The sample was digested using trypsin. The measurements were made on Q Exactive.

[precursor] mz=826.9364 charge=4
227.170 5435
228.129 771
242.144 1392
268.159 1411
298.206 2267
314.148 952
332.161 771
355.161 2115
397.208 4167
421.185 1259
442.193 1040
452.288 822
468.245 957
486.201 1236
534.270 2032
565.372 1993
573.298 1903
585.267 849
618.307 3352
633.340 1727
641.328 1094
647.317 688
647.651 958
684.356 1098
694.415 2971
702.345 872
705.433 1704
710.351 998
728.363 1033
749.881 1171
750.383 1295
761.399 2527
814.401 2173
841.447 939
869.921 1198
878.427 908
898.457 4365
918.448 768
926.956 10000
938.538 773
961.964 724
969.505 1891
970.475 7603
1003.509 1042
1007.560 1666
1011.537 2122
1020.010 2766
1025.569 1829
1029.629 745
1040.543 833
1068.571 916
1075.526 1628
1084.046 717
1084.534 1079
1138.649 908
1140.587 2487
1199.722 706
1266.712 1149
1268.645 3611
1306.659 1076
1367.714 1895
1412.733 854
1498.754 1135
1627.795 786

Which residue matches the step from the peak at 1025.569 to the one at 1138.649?
The two peaks differ by 113.080; this matches leucine or isoleucine (L/I), residue mass 113.084.

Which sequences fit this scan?
ILAPGIEPFSLQVSPQEMVQEIHQVLMDR, probability 99%

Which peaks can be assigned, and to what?
314.15  internal-PFS-H2O
332.16  internal-PFS
355.16  internal-PQE
397.21  internal-PGIE
421.19  y3+
442.19  internal-SPQE
452.29  b5+
486.20  internal-PQEM
534.27  y4+
565.37  b6+
585.27  internal-PQEMV
618.31  y15+++
633.34  y5+
641.33  internal-PGIEPF
647.32  y16+++
647.65  y16+++ 13C
684.36  y11++
694.42  b7+
749.88  y12++
750.38  y12++ 13C
761.40  y6+
814.40  y13++
869.92  y14-NH3++
878.43  y14++
898.46  y7+
918.45  y15-NH3++
926.96  y15++
938.54  b9+
961.96  y16-NH3++
970.48  y16++
1007.56  b10-H2O+
1011.54  y8+
1020.01  y17++
1025.57  b10+
1075.53  y18-NH3++
1084.05  y18++
1138.65  b11+
1140.59  y9+
1266.71  b12+
1268.65  y10+
1367.71  y11+
1498.75  y12+
1627.80  y13+

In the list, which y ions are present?
y3, y4, y5, y6, y7, y8, y9, y10, y11, y12, y13, y14, y15, y16, y17 and y18.

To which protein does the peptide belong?
Clustered mitochondria protein homolog (CLUH, O75153, Homo sapiens), residues 52 to 80; it is shared, with other genes numbering 1.

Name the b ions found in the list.
b5, b6, b7, b9, b10, b11 and b12.